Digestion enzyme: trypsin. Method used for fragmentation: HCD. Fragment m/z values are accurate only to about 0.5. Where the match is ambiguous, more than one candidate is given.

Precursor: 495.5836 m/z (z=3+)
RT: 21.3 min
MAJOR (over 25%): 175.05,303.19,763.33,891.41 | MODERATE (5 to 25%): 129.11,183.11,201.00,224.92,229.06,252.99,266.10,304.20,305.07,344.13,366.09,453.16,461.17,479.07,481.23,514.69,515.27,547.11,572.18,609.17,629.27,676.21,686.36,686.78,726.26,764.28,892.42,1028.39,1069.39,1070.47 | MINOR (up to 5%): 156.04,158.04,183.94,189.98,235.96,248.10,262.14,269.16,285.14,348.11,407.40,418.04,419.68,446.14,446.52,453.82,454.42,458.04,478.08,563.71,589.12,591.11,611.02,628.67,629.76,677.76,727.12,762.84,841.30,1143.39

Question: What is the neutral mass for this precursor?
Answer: 1483.729 Da, from (m/z − 1.00728) × 3.

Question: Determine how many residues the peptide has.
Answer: Number of residues: 12.

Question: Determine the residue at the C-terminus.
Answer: Arginine, R.

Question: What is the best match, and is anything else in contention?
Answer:
#1 LDLDHKSEEDKR - very high

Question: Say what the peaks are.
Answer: y1-NH3 (158.04), y1 (175.05), a2 (201.00), b2 (229.06), y2-H2O (285.14), y2 (303.19), y7 2+ (446.14), y8 2+ (514.69), y9 2+ (572.18), y10 2+ (628.67), y5 (676.21), y11 2+ (686.36), y6 (763.33), y6 13C (764.28), y7 (891.41), y7 13C (892.42), y8 (1028.39), y9 (1143.39)

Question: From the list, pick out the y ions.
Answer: y1, y2, y5, y6, y7, y8, y9, y10 and y11.

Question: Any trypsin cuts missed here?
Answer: The missed-cleavage count is 2, with no cut after K6 and K11.

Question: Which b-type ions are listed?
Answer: b2.

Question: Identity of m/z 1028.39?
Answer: For m/z 1028.39, the assignment is y8: the last 8 residues (HKSEEDKR), charge 1+.